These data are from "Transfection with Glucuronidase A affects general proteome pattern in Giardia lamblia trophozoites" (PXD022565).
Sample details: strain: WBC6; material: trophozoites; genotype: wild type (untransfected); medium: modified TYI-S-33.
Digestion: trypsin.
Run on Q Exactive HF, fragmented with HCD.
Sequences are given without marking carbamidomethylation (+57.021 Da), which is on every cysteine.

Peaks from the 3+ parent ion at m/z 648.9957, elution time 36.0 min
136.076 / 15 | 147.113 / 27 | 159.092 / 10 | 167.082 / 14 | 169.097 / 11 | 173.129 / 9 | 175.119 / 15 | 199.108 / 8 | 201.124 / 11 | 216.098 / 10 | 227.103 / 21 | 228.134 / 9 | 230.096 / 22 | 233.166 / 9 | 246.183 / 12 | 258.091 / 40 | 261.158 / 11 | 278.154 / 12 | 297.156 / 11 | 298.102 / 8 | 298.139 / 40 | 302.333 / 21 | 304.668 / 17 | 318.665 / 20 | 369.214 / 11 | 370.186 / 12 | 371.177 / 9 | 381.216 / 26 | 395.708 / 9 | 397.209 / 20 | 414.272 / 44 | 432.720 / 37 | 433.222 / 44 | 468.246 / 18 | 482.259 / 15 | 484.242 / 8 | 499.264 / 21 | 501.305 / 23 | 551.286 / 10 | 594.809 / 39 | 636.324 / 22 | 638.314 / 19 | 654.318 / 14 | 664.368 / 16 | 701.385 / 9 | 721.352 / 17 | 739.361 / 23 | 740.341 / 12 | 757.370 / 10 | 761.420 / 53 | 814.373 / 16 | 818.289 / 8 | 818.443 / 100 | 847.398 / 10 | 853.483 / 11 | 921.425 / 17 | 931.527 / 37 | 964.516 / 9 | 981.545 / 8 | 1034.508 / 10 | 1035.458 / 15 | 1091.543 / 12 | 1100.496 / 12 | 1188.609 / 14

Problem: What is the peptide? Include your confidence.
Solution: PEAVATSTPCLGPYSPAVK
Est. probability: 99%
Lower-ranked matches: nothing close

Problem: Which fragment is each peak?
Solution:
  147.113 y1
  246.183 y2
  414.272 y4
  501.305 y5
  664.368 y6
  761.420 y7
  381.216 y7(2+)
  818.443 y8
  931.527 y9
  1188.609 y11
  594.809 y11(2+)
  227.103 b2
  298.139 b3
  397.209 b4
  468.246 b5
  757.370 b8
  636.324 y12-H2O(2+)
  551.286 b6-H2O
  638.314 b7-H2O
  199.108 a2
  369.214 a4
  169.097 internal PA
  230.096 internal PC-CO
  258.091 internal PC
  371.177 internal PCL
  136.076 imm(Y)

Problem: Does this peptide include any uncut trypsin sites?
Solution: There are none.